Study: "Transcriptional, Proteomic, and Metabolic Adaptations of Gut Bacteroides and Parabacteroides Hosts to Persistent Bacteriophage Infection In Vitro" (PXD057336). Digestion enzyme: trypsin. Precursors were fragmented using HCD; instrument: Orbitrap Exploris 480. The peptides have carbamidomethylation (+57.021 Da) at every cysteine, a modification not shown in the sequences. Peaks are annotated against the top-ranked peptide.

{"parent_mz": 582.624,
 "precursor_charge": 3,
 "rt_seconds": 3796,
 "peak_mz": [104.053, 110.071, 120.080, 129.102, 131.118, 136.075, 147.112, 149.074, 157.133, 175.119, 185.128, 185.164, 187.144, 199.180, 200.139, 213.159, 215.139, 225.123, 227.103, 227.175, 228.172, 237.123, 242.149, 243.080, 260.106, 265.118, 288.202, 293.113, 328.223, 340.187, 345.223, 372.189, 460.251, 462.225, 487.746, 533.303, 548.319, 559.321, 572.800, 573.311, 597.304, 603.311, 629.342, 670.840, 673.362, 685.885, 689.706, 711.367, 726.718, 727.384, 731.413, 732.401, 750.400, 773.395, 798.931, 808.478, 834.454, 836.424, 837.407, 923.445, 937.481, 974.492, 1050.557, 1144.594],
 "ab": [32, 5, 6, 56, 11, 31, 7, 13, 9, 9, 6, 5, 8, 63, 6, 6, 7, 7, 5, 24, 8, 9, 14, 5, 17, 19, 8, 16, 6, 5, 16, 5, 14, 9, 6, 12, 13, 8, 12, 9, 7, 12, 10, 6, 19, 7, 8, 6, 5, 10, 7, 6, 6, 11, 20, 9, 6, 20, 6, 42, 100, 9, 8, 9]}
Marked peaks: [(147.112, "y1 +K"), (773.395, "y7"), (597.304, "y10++ +YEK"), (670.840, "y11++ +F"), (727.384, "y12++ +L"), (293.113, "b2 +YE"), (129.102, "y1-H2O"), (265.118, "a2"), (104.053, "Imm-M"), (120.080, "Imm-F"), (136.075, "Imm-Y")]
Proposed sequence: YELFYEKPNVAMNK (very likely, 90%)
Modifications: none | Calculated mass: 1744.8494 Da | Matched intensity: 23% | Backbone bonds with an ion: 5 of 13 | Observed mass: 1744.850 Da